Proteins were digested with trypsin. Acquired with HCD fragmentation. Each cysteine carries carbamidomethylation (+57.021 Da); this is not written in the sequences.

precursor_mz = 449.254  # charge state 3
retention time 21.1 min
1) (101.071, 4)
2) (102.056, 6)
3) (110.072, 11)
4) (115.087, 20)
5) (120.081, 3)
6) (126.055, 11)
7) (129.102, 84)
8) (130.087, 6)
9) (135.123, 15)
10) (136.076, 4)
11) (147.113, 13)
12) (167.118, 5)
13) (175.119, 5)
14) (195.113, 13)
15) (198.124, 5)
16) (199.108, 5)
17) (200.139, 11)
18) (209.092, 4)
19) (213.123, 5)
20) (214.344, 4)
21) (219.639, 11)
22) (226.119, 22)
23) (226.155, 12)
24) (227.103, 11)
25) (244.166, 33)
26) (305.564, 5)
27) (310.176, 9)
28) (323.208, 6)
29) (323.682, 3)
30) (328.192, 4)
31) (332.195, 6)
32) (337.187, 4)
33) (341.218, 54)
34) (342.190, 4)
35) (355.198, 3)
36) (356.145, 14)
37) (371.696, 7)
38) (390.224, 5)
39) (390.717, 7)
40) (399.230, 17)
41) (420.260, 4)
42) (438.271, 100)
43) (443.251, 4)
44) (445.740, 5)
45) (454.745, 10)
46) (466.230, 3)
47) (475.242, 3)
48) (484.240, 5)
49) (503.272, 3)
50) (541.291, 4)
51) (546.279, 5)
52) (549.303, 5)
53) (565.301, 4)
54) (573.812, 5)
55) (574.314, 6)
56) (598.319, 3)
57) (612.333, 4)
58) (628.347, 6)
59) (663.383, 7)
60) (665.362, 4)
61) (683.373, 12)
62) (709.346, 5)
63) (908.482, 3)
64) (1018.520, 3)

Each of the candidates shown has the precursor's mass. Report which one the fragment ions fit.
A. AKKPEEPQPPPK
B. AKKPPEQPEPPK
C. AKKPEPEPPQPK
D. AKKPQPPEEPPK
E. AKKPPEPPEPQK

A, that is, AKKPEEPQPPPK.

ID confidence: 0.99
Fragment assignments: Q immonium = 101.071 | E immonium = 102.056 | y1-H2O = 129.102 | y1-NH3 = 130.087 | y1 = 147.113 | internal-PP-CO = 167.118 | internal-PP = 195.113 | internal-PQ-CO = 198.124 | internal-PE-CO = 199.108 | b2 = 200.139 | internal-PE-H2O = 209.092 | y4++ = 219.639 | internal-PQ = 226.119 | y2-H2O = 226.155 | internal-PE = 227.103 | y2 = 244.166 | y3-H2O = 323.208 | y6-NH3++ = 323.682 | y6++ = 332.195 | internal-KPE-H2O = 337.187 | y3 = 341.218 | b6++ = 342.190 | internal-KPE = 355.198 | internal-PEE = 356.145 | b7++ = 390.717 | y4-H2O = 420.260 | y4 = 438.271 | precursor-H2O+++ = 443.251 | b8-H2O++ = 445.740 | b8++ = 454.745 | internal-KPEE = 484.240 | b9++ = 503.272 | y5-NH3 = 549.303 | y10-NH3++ = 565.301 | y10++ = 573.812 | y10++ iso1 = 574.314 | y6 = 663.383 | b6-H2O = 665.362 | b6 = 683.373 | b8 = 908.482 | y9 = 1018.520